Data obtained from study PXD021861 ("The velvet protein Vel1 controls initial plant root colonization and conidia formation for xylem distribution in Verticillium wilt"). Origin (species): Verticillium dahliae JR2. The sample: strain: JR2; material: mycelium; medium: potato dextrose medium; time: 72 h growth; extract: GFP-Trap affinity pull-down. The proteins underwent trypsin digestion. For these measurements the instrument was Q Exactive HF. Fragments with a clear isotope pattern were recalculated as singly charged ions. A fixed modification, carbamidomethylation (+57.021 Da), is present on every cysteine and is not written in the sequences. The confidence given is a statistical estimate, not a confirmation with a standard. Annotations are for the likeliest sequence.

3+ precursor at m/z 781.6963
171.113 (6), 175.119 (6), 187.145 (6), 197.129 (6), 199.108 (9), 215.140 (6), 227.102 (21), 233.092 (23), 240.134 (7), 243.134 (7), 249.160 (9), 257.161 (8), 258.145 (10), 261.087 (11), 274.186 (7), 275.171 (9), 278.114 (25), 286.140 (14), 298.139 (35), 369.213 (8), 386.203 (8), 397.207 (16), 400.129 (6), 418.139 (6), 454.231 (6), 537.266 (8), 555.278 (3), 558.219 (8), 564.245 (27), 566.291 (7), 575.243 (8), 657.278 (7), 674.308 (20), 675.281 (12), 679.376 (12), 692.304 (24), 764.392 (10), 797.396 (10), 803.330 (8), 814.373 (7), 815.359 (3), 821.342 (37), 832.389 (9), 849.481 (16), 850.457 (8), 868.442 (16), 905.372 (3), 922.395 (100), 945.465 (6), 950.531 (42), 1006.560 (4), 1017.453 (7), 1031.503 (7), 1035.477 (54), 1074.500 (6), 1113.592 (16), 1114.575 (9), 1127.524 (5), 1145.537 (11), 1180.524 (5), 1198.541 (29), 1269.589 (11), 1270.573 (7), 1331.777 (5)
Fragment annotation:
- 275.171: y2 +QK
- 564.245: y4 +CE
- 692.304: y5 +Q
- 821.342: y6 +E
- 922.395: y7 +T
- 1035.477: y8 +L
- 1198.541: y9 +Y
- 1269.589: y10 +A
- 278.114: b2 +YN
- 575.243: b5 +PEA
- 674.308: b6 +V
- 832.389: b8 +GT
- 945.465: b9 +L
- 1074.500: b10 +E
- 1145.537: b11 +A
- 257.161: y2-H2O
- 258.145: y2-NH3
- 386.203: y3-H2O
- 675.281: y5-NH3
- 803.330: y6-H2O
- 905.372: y7-NH3
- 1017.453: y8-H2O
- 1180.524: y9-H2O
- 261.087: b2-NH3
- 558.219: b5-NH3
- 657.278: b6-NH3
- 814.373: b8-H2O
- 815.359: b8-NH3
- 1127.524: b11-H2O
- 171.113: int(AV)
- 187.145: int(TL-CO)
- 197.129: int(TL-H2O)
- 199.108: int(PE-CO)
- 215.140: int(TL)
- 227.102: int(PE)
- 243.134: int(LE)
- 298.139: int(PEA)
- 397.207: int(PEAV)
- 400.129: int(EQC-H2O)
- 418.139: int(EQC)
- 454.231: int(PEAVG)
- 555.278: int(PEAVGT)
Call: YNPEAVGTLEAYLTEQCEQK, probability 0.99
PTMs: only the fixed ones
Chemical formula: C101H155N25O37S
Monoisotopic mass: 2342.0736 Da